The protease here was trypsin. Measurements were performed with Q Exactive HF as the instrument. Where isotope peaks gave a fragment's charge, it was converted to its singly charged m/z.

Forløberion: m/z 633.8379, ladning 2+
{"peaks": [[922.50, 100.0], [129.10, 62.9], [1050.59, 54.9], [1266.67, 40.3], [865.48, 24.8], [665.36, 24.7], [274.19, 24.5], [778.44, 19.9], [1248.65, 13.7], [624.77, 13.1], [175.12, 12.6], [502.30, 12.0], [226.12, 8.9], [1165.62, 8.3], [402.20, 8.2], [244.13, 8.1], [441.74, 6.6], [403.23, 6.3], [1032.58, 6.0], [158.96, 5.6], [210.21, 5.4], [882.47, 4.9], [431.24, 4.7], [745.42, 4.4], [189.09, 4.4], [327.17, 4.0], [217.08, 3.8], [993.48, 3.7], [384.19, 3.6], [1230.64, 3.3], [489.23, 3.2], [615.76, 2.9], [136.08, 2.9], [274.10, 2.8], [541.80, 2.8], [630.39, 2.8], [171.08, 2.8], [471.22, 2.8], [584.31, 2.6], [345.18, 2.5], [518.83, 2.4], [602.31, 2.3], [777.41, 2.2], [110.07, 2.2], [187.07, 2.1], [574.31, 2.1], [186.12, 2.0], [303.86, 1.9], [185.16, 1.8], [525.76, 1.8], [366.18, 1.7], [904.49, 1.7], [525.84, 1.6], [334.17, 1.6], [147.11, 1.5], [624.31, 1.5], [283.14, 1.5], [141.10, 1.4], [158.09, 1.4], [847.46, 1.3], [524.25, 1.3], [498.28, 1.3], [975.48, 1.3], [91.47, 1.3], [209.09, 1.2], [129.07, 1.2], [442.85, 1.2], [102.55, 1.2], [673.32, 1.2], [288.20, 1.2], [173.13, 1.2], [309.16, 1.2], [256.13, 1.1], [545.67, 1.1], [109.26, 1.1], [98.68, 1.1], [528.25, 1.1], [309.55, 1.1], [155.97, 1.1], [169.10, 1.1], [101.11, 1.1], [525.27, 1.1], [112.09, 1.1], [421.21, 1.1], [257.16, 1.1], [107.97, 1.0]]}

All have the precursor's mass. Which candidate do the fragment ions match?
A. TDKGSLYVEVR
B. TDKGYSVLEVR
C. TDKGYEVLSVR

It is A, TDKGSLYVEVR.

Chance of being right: 99%
Ion assignments:
K immonium: 101.11
R-17 immonium: 112.09
Y immonium: 136.08
y1-17: 158.09
y1: 175.12
KG internal: 186.12
a2: 189.09
b2: 217.08
DK internal: 244.13
y2-17: 257.16
y2: 274.19
b3-18: 327.17
b3: 345.18
b4-18: 384.19
b4: 402.20
y3: 403.23
GSLY internal: 421.21
b5-18: 471.22
b5: 489.23
y4: 502.30
y10-18^2: 574.31
b6-18: 584.31
b6: 602.31
y5: 665.36
y6: 778.44
y7-18: 847.46
y7: 865.48
y8-18: 904.49
y8: 922.50
b9-18: 975.48
b9: 993.48
y9-18: 1032.58
y9: 1050.59
y10: 1165.62
precursor: 1266.67